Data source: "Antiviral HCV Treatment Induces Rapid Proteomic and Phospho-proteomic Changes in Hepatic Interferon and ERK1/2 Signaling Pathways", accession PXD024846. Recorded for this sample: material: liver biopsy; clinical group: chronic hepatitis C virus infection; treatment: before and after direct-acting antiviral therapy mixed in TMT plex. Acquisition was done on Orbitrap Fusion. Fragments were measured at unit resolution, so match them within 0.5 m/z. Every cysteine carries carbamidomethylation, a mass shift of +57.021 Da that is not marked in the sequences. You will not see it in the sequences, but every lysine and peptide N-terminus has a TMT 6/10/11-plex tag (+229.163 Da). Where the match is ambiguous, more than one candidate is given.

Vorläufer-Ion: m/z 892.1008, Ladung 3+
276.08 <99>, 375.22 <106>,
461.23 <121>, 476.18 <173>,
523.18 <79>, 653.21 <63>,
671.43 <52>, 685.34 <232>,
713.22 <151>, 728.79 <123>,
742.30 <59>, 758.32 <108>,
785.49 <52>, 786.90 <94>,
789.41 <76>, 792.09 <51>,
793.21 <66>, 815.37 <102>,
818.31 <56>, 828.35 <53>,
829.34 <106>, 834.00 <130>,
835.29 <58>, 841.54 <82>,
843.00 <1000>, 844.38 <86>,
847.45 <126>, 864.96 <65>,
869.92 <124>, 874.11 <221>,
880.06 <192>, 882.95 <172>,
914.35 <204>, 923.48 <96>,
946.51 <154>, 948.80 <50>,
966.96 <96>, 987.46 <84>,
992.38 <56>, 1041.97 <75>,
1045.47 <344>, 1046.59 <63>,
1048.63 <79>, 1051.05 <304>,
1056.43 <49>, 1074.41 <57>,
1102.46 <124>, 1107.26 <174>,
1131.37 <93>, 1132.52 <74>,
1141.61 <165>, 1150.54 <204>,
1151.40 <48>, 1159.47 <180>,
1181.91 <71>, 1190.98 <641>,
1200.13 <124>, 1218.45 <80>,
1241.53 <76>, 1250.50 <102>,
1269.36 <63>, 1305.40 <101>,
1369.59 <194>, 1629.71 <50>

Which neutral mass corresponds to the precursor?
Neutral mass = 3 × (m/z − 1.00728) = 2673.281 Da.

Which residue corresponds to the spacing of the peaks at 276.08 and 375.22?
The separation is 99.14, consistent with valine (V) at residue mass 99.07.

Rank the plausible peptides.
* ASASGSGAQVGGPISSGSSASS(ph)VTVTR (highly likely, 85%)
* ASASGSGAQVGGPISSGSSAS(ph)SVTVTR (less likely, 10%)
Too few site-determining ions to place the modification firmly.

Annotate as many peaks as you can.
276.08 y2
375.22 y3
476.18 y4
523.18 b10++
653.21 y13++
685.34 b14++
728.79 b15++
742.30 y6
758.32 y15++
786.90 y16++
815.37 y17++
818.31 b8
829.34 y7
835.29 b18-H2O++
844.38 b18++
864.96 y18++
880.06 y19-H3PO4++
914.35 b20-H2O++
923.48 b20++
946.51 b9
966.96 b21++
987.46 y9
1045.47 b10
1046.59 b10 iso1
1074.41 y10
1102.46 b11
1131.37 y11
1132.52 y11 iso1
1141.61 b24-H2O++ or b12-H2O
1150.54 b24++
1159.47 b12
1190.98 b25-H2O++
1200.13 b25++
1218.45 y12
1241.53 b26-H2O++
1250.50 b26++
1305.40 y13
1369.59 b14
1629.71 y17

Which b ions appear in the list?
b8, b9, b10, b11, b12, b14, b15, b18, b20, b21, b24, b25 and b26.

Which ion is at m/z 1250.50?
m/z 1250.50 is due to b26++, that is, the first 26 residues (ASASGSGAQVGGPISSGSSASSVTVT), charge 2+.

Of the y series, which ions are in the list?
y2, y3, y4, y6, y7, y9, y10, y11, y12, y13, y15, y16, y17 and y18.

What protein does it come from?
Prelamin-A/C (LMNA, P02545), residues 598 to 624.